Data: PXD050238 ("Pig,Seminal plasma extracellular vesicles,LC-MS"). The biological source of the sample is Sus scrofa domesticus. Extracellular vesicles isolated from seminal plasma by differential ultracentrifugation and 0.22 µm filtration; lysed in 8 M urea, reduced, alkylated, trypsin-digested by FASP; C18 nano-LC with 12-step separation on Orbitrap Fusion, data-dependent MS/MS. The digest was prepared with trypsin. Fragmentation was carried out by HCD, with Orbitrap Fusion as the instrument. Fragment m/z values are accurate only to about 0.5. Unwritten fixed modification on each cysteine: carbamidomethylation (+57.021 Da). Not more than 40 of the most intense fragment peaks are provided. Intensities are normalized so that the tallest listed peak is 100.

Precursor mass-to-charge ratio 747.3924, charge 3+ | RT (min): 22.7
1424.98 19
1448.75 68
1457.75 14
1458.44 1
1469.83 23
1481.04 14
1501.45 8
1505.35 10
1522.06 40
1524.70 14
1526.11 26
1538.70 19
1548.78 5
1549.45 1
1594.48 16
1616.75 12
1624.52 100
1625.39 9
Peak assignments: nothing assigned
Interpretation: LPAQVPGAHQPSASGGAAAASAAPR
How sure: 0.60
Runners-up: nothing close